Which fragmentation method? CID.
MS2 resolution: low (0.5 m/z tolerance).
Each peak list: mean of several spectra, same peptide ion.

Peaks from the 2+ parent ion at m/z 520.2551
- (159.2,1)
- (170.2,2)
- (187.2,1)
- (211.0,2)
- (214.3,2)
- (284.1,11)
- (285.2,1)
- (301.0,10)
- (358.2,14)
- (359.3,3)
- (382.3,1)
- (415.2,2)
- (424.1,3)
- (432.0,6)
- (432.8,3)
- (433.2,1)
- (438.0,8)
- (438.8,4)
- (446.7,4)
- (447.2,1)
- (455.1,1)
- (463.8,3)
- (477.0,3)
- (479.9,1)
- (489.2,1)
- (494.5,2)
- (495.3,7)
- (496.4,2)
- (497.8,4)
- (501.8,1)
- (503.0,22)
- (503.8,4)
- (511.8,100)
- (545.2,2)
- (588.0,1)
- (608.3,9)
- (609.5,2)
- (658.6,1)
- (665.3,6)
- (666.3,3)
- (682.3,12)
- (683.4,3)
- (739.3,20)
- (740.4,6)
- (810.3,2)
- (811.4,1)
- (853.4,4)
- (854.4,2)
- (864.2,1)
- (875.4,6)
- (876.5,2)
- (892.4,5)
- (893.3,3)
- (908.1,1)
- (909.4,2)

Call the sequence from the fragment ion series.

The 2+ precursor at m/z 520.2551 corresponds to a neutral mass of 1038.496 Da.

y ladder from the C-terminus, baseline water + proton = 19.018:
y 358.2: +339.2 = a gap of unknown composition
y 495.3: +137.1 = H
y 608.3: +113.0 = L/I
y 739.3: +131.0 = M
y 853.4: +114.1 = N
Mass difference, last y ion to MH+: 186.1 = W

In the b series, reading runs from the N-terminus and begins at a proton (1.007):
b2 301.0: +300.0 = possibly H + Y, or N + W
b3 432.0: +131.0 = M
b4 545.2: +113.2 = L/I
b5 682.3: +137.1 = H
b7 892.4: +210.1 = possibly L/I + P
From the last b ion up to MH+ less water: 129.1 = E

The steps fix WNMLH[210.1]E, where a mass stands for residues that they leave open. L stands for leucine or isoleucine, which have the same mass.

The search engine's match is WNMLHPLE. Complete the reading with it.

210.1 Da is PL, whose residues add up to 210.137.
Peptide mass: 1038.496 Da (calculated).

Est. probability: 0.99
Matched peaks:
b2-NH3 284.1
b2 301.0
y3 358.2
y3 isotope 359.3
b3 432.0
b7++ 446.7
y4 495.3
y4 isotope 496.4
b4 545.2
y5 608.3
b5-NH3 665.3
b5-NH3 isotope 666.3
b5 682.3
b5 isotope 683.4
y6 739.3
y6 isotope 740.4
y7 853.4
y7 isotope 854.4
b7-NH3 875.4
b7-NH3 isotope 876.5
b7 892.4
b7 isotope 893.3